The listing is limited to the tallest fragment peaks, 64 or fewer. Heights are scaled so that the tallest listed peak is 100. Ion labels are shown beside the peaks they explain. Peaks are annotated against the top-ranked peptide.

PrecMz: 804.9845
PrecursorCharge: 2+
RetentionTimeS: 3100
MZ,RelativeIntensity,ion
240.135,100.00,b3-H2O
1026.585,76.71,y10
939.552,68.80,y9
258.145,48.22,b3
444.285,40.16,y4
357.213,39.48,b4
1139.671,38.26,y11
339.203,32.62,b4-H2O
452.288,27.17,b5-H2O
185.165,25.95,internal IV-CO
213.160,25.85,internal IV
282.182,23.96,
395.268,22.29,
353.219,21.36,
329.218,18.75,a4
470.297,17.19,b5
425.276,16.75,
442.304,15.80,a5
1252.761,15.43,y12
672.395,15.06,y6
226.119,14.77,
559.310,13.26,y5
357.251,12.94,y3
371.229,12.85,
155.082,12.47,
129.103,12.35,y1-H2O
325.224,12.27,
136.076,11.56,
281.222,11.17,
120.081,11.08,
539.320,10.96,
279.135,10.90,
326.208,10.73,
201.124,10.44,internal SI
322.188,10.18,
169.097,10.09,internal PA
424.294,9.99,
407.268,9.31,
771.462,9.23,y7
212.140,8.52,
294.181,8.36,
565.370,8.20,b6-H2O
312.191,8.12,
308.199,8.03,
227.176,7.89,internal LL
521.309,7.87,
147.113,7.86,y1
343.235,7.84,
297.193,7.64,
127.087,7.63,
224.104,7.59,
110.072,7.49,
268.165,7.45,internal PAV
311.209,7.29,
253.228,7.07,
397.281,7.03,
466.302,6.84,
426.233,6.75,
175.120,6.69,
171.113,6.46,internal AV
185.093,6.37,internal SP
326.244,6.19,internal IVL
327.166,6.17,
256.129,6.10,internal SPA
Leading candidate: GSIVLLSPAVIDSPLK
Estimated confidence: 99%
Chemical formula: C74H129N17O22; Calculated monoisotopic mass: 1607.9498 Da; Explained intensity: 67%; Species: Homo sapiens; Stretches of unproven order: G1-I3, P8-A9, P14-L15

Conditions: The sample under study is from Homo sapiens. The fragmentation method was HCD.